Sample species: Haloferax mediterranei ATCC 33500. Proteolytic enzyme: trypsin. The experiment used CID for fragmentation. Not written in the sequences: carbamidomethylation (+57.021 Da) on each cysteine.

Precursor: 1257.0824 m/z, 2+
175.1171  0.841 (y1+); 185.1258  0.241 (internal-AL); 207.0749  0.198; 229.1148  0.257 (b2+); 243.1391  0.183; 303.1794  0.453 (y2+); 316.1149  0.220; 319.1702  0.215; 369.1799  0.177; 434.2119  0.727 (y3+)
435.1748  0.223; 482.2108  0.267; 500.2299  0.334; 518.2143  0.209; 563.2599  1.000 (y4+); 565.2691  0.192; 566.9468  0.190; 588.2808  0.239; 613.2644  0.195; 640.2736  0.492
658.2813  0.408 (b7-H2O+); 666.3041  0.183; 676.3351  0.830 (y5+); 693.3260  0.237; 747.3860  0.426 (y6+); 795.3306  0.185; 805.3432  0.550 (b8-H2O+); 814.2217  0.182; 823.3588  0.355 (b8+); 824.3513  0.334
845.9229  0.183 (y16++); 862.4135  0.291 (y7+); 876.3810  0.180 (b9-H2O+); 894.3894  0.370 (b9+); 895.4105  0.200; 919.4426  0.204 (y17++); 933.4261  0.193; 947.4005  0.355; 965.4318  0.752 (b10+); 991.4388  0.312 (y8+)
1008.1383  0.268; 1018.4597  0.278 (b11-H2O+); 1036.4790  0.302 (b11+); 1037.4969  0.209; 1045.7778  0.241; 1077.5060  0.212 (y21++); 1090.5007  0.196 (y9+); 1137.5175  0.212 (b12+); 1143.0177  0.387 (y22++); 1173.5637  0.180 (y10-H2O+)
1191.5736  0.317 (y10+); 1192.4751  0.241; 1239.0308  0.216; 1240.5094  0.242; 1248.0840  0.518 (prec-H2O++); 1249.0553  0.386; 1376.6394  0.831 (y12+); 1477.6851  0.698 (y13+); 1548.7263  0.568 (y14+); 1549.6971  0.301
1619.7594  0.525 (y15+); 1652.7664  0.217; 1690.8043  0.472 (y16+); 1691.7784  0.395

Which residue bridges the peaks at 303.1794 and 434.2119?
Gap of 131.0325 observed, consistent with residue mass 131.0405 for methionine (M).

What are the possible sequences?
EVMGTSAFAAATGQTVEDALEMQR 0.99

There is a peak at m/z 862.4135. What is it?
The peak at m/z 862.4135 is the ion y7+, which here means the last 7 residues (DALEMQR), charge 1+.

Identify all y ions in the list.
y1, y2, y3, y4, y5, y6, y7, y8, y9, y10, y12, y13, y14, y15, y16, y17, y21 and y22.

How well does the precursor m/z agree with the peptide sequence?
Error in ppm: -2.8 (calculated m/z 1257.0860).

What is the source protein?
Poly(3-hydroxyalkanoate) polymerase subunit PhaE (phaE, I3R9Z3), residues 106 to 129.